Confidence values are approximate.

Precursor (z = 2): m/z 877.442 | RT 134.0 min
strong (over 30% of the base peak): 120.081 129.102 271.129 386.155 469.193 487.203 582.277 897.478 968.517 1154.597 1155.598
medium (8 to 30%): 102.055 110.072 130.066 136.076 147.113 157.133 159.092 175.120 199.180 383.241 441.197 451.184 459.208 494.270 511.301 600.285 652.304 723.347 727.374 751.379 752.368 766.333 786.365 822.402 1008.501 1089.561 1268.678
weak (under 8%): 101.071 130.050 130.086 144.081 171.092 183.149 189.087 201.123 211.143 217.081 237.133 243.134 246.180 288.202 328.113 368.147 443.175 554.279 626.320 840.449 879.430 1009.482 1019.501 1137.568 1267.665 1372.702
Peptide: (+27.99)-LEDTLWAGLTDQHVK (very likely, 90%)
Formula: C78H120N20O26
Theoretical neutral mass: 1752.8683 Da
Cleavages seen: 13 of 14
Protein: 3-ketoacyl-CoA thiolase, mitochondrial (Acaa2, Q8BWT1)
Species: Mus musculus
Observed mass: 1752.869 Da
Residues whose order the peaks leave open: L1-E2
Annotation: 101.07 [imm(Q)]; 102.06 [imm(E)]; 110.07 [imm(H)]; 129.10 [y1-H2O+]; 130.09 [y1-NH3+]; 147.11 [y1+]; 159.09 [imm(W)]; 189.09 [int. DT-CO]; 217.08 [int. DT]; 237.13 [int. HV]; 243.13 [a2+]; 246.18 [y2+]; 271.13 [b2+]; 368.15 [b3-H2O+]; 383.24 [y3+]; 386.16 [b3+]; 459.21 [a4+]; 469.19 [b4-H2O+]; 487.20 [b4+]; 494.27 [y4-NH3+]; 511.30 [y4+]; 582.28 [b5-H2O+]; 600.29 [b5+]; 626.32 [y5+]; 727.37 [y6+]; 786.37 [b6+]; 840.45 [y7+]; 897.48 [y8+]; 968.52 [y9+]; 1137.57 [y10-NH3+]; 1154.60 [y10+]; 1155.60 [y10+ isotope]; 1267.67 [y11+]; 1268.68 [y11+ isotope]

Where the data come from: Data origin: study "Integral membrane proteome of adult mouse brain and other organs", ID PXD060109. The sample was taken from Mus musculus. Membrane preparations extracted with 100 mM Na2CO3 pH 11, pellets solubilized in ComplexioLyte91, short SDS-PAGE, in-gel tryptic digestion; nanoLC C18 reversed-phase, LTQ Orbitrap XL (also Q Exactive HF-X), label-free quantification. Experimental condition: genotype: wild type; material: heart; extract: integral membrane fraction (carbonate-extracted); time: adult. Protein cleavage by trypsin.